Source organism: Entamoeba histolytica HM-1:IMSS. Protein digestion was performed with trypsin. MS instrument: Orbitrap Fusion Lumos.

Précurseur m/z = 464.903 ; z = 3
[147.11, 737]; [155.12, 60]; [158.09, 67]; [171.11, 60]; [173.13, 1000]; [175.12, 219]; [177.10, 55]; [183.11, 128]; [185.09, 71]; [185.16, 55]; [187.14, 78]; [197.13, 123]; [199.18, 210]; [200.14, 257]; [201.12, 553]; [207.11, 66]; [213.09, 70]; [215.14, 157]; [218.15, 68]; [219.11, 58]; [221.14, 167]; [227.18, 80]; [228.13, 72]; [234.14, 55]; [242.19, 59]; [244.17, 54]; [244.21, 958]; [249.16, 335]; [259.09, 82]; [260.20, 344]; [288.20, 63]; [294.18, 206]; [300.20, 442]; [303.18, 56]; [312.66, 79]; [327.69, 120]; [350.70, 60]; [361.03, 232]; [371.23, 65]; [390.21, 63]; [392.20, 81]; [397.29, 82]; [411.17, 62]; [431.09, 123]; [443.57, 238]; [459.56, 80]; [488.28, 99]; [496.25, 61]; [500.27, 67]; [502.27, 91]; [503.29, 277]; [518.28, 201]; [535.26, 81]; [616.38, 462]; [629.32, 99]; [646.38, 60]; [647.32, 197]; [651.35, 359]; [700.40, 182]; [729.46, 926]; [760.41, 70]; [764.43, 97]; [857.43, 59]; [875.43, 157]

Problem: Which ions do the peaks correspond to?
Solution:
147.11  y1 +K
260.20  y2 +I
518.28  y4 +EE
647.32  y5 +E
760.41  y6 +L
502.27  y8++ +KD
242.19  y2-H2O
371.23  y3-H2O
500.27  y4-H2O
629.32  y5-H2O
857.43  y7-H2O
213.09  b2-CH4SO
443.57  prec-CH4SO+++

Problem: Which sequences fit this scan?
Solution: M(ox)EIKDLEEEIK, 0.99

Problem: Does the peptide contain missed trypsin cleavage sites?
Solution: Cleavage was missed after K4, for a total of 1.

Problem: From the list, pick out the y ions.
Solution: y1, y2, y4, y5, y6 and y8.